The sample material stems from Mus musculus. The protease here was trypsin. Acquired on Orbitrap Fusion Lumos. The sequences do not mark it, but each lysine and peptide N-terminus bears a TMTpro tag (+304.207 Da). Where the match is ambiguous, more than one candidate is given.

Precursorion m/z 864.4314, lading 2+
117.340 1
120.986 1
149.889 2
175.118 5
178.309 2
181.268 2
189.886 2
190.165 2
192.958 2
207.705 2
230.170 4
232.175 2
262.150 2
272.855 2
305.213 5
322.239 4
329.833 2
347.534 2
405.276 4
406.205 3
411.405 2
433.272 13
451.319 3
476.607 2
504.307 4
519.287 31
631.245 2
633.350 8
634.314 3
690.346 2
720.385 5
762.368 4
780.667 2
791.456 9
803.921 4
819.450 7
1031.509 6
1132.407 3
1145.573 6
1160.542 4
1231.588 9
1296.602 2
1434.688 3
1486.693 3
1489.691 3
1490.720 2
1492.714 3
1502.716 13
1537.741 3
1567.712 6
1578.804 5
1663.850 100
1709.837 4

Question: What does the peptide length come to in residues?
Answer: Peptide length = 13 residues.

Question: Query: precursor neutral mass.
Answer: Computed: 1726.848 Da. Method: (m/z − 1.00728) × 2.

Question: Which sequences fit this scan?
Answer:
  QAESVM[+15.9949]QDLGSSR | high

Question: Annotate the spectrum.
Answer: 175.118 is y1, 262.150 is y2, 406.205 is y4, 519.287 is y5, 634.314 is y6, 762.368 is y7, 433.272 is b1, 504.307 is b2, 633.350 is b3, 720.385 is b4, 819.450 is b5, 1031.509 is y10-CH4SO, 1231.588 is y12-CH4SO, 1145.573 is b8-CH4SO, 405.276 is a1, 791.456 is a5, 305.213 is intact tag

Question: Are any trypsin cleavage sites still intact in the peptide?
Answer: The peptide contains none.

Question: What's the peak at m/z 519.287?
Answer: m/z 519.287 represents y5, namely the last 5 residues (LGSSR), charge 1+.

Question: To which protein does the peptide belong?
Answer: E3 ubiquitin-protein ligase TRIP12 (Trip12, G5E870), residues 1634 to 1646.

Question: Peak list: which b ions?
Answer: b1, b2, b3, b4 and b5.